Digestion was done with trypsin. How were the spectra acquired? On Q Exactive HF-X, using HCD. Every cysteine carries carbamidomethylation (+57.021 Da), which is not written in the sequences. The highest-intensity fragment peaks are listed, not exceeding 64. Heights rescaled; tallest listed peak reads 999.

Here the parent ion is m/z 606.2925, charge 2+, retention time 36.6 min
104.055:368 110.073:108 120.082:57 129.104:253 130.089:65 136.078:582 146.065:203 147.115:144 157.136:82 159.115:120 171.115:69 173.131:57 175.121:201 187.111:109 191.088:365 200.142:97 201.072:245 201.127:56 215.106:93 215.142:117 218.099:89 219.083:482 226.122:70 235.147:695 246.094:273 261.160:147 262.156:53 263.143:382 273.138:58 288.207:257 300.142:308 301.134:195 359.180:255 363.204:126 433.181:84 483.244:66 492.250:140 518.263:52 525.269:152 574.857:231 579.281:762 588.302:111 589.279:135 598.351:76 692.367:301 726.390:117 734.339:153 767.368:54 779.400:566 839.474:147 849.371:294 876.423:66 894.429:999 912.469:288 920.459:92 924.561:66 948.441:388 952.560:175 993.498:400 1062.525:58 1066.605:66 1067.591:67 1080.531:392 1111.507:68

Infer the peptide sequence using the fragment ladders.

A precursor at m/z 606.2925 with charge 2+ means a neutral mass of 1210.570 Da.

In the y series, reading runs from the C-terminus and begins at water plus a proton (19.018):
y1 175.121: +156.103 = R
y2 262.156: +87.035 = S
y3 363.204: +101.048 = T
y4 492.250: +129.046 = E
y5 579.281: +87.031 = S
y6 692.367: +113.086 = L/I
y7 779.400: +87.033 = S
y8 894.429: +115.029 = D
y9 993.498: +99.069 = V
y10 1080.531: +87.033 = S
How far from the last y ion to MH+? 131.05 = M

Starting from a proton (1.007), the b series reads from the N-terminus:
b2 219.083: +218.076 = a gap, perhaps A + M(+15.99), or M + S
b4 433.181: +214.098 = a gap, perhaps D + V
b 849.371: +416.190 = a gap that this step does not resolve
Step from the final b ion to the whole peptide (MH+ - H2O): 344.20 = a gap that this step does not resolve

With a calculated mass of 1210.550 Da, MSVDSISETSR is the matched peptide. The masses do not tell L from I, so that choice is not read from the ladders.

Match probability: 99%
Assignments: 894.429 [y(8)] | 579.281 [y(5)] | 779.400 [y(7)] | 219.083 [b(2)] | 993.498 [y(9)] | 1080.531 [y(10)] | 104.055 [immonium M] | 191.088 [a(2)] | 300.142 [b(3)-H2O] | 692.367 [y(6)] | 849.371 [b(8)] | 201.072 [b(2)-H2O] | 175.121 [y(1)] | 492.250 [y(4)] | 363.204 [y(3)] | 159.115 [internal SV-CO] | 187.111 [internal SV] | 215.106 [internal VD] | 433.181 [b(4)] | 876.423 [y(8)-H2O] | 1062.525 [y(10)-H2O] | 173.131 [internal SI-CO] | 201.127 [internal SI] | 262.156 [y(2)]